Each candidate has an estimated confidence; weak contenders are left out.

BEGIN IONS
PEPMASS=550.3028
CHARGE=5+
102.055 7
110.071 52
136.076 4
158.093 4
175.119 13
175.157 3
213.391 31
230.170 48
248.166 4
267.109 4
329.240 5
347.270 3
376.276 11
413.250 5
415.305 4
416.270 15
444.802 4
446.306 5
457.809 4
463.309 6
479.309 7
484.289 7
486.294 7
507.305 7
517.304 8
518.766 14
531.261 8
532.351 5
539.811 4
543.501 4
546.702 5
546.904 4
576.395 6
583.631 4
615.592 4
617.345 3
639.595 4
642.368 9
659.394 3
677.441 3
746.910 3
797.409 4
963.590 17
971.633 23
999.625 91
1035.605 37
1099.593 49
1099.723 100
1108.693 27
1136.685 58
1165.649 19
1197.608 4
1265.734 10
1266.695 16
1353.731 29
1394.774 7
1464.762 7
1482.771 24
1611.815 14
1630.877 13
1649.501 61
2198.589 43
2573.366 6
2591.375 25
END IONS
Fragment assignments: 102.055: imm. E, 110.071: imm. H, 230.170: tag ion, 329.240: b1, 416.270: b2, 539.811: y5++, 546.702: p-H2O^5, 546.904: p-NH3^5, 583.631: y11+++, 642.368: b4, 797.409: y10-H2O++, 963.590: y4, 971.633: a5, 999.625: b5, 1108.693: a6, 1136.685: b6, 1165.649: y6, 1265.734: b7, 1266.695: y7, 1353.731: y8, 1394.774: b8, 1482.771: y9, 1611.815: y10
Peptide candidates:
* (tmt)-VSPEK(tmt)HEESTSDK(tmt)K(tmt)DD | 99%
Modifications: a TMT 6/10/11-plex tag on the N-terminus, a TMT 6/10/11-plex tag on K5, a TMT 6/10/11-plex tag on K13 and a TMT 6/10/11-plex tag on K14
Calculated monoisotopic mass: 2746.4796 Da
Mass error: -0.7 ppm
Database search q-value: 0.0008
Protein: Lysophosphatidylcholine acyltransferase 2 (LPCAT2, Q7L5N7)
Residues: 529-544
Precursor neutral mass: 2746.478 Da

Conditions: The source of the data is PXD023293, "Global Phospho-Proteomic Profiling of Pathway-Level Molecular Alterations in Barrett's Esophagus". Taxon: Homo sapiens. Experimental condition: material: esophageal biopsy; multiplexed: Barrett's esophagus, paired adjacent normal and non-Barrett's control biopsies. The proteins were cleaved with trypsin. MS used: Q Exactive HF-X. Fragment peaks have been charge-reduced to 1+ wherever their charge could be determined.